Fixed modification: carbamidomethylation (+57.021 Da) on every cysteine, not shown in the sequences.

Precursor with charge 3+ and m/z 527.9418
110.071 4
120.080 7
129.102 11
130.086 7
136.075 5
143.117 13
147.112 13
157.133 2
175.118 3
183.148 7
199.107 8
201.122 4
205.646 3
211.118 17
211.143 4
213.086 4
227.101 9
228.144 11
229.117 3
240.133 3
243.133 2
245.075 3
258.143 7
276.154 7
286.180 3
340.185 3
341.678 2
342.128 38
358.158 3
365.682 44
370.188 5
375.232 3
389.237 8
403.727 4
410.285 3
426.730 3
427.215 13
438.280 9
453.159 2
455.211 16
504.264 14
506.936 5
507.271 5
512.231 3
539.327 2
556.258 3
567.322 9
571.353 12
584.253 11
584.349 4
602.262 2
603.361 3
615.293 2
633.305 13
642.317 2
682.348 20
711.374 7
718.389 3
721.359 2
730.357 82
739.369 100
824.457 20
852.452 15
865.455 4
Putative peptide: ARPLEDGLPEDIEK
Estimated probability: 99%
Mods: none
Molecular formula: C68H112N18O25
Calculated mass: 1580.8046 Da
Peak identities: 129.102 is y1-H2O; 130.086 is y1-NH3; 147.112 is y1; 183.148 is PL-CO internal; 199.107 is PE-CO internal; 201.122 is DI-CO internal; 211.118 is b2-NH3; 211.143 is PL internal; 227.101 is PE internal; 228.144 is b2; 229.117 is DI internal; 243.133 is LE internal; 245.075 is ED internal; 258.143 is y2-H2O; 276.154 is y2; 340.185 is PLE internal; 341.678 is b6^2; 342.128 is PED internal; 358.158 is LED internal; 365.682 is y6^2; 370.188 is b7^2; 389.237 is y3; 410.285 is a4; 426.730 is b8^2; 438.280 is b4; 455.211 is PLED internal; 504.264 is y4; 512.231 is PLEDG internal; 539.327 is a5; 567.322 is b5; 584.253 is PEDIE internal; 615.293 is y5-H2O; 633.305 is y5; 682.348 is b6; 711.374 is a7; 721.359 is b7-H2O; 730.357 is y6; 739.369 is b7; 824.457 is a8; 852.452 is b8

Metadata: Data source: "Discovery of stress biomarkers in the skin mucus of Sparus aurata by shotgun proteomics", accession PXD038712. Sample organism: Sparus aurata. Recorded for this sample: material: skin mucus; treatment: hypoxia. Digestion: trypsin. Mass spectrometer used: Q Exactive.